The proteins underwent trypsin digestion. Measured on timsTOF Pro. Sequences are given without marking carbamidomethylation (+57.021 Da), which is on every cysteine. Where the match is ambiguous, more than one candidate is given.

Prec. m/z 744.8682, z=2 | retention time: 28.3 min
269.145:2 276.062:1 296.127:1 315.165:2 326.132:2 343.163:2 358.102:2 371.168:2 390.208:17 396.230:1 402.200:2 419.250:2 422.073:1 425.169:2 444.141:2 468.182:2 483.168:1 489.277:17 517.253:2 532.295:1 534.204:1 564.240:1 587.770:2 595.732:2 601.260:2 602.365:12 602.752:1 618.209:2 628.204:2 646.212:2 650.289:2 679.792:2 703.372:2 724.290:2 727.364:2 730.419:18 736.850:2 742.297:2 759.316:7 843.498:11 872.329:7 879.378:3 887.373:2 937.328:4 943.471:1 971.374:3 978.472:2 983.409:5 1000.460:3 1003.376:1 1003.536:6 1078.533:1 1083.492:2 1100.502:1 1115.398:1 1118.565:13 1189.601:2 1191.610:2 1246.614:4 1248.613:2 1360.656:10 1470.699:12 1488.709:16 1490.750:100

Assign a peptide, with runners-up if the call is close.
- GANGADCLQIVNTR (confidence 0.99)

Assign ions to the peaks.
y6 (730.42) | y3 (390.21) | y4 (489.28) | y9 (1118.57) | y5 (602.37) | y7 (843.50) | y12 (1360.66) | b8 (759.32) | y8 (1003.54) | b10-NH3 (983.41) | y11 (1246.61) | b10 (1000.46) | int(VNT) (315.17) | y10 (1189.60) | b8-NH3 (742.30) | b6-H2O (468.18) | b7-H2O (628.20) | b5 (371.17) | b9 (887.37)

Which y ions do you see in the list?
y3, y4, y5, y6, y7, y8, y9, y10, y11 and y12.